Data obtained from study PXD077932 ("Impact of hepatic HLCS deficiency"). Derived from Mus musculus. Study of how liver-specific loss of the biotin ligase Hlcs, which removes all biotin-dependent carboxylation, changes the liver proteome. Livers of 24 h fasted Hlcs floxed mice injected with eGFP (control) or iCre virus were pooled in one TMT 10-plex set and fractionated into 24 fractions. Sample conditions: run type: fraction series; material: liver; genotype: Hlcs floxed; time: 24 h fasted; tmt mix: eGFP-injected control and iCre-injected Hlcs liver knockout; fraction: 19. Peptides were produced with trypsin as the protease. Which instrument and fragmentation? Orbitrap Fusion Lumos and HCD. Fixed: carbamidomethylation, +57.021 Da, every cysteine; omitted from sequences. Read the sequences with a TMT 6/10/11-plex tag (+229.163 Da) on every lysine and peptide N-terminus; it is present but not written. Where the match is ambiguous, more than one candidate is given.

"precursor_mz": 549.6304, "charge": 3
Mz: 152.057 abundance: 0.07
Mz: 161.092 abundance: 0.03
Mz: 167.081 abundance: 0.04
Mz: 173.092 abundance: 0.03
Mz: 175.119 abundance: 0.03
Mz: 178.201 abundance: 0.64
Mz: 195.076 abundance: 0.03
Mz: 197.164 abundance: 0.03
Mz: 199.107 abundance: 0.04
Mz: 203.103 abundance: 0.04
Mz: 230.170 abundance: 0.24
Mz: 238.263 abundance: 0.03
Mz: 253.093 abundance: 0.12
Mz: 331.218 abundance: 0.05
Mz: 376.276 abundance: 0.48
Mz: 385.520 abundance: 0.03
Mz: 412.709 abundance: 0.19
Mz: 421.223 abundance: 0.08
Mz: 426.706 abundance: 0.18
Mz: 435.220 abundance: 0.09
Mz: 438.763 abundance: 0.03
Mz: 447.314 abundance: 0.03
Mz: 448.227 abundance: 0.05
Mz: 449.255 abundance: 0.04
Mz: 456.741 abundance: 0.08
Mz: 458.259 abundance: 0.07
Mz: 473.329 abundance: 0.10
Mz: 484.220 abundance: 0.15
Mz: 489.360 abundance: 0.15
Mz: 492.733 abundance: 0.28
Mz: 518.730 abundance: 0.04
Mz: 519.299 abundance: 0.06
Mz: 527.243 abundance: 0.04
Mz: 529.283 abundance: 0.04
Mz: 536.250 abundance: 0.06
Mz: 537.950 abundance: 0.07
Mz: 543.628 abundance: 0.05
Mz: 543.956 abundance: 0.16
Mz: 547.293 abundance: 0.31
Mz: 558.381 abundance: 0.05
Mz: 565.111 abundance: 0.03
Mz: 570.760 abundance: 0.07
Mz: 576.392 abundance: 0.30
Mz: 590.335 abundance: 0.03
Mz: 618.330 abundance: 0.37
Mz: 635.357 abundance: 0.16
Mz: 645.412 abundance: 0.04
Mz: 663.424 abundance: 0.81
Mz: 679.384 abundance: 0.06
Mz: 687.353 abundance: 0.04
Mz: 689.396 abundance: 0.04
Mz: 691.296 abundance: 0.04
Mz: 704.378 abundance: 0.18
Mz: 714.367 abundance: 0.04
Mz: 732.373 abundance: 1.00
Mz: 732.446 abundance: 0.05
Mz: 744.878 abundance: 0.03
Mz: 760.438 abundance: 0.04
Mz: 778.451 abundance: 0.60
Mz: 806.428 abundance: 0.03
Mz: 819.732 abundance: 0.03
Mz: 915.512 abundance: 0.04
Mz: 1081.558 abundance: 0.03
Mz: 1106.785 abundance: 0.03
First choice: TSEANHDSSLK, very high, 99%
Precursor error: +1.0 ppm
Share of listed intensity explained: 73%
Bond coverage: 9 of 10
Source protein: Carbonic anhydrase 1 (Ca1, P13634)
Position in protein: 36-46
Order not fixed by the main ion series: S2-E3
Labelled peaks:
376.28  y1
489.36  y2
576.39  y3
663.42  y4
778.45  y5
915.51  y6
458.26  y6++
331.22  b1
547.29  b3
618.33  b4
732.37  b5
435.22  b6++
492.73  b7++
536.25  b8++
558.38  y3-H2O
645.41  y4-H2O
760.44  y5-H2O
449.26  y6-H2O++
529.28  b3-H2O
714.37  b5-H2O
426.71  b6-NH3++
484.22  b7-NH3++
527.24  b8-H2O++
570.76  b9-H2O++
519.30  a3
590.34  a4
704.38  a5
543.63  precursor-H2O+++
543.96  precursor-NH3+++
253.09  internal HD
230.17  tag ion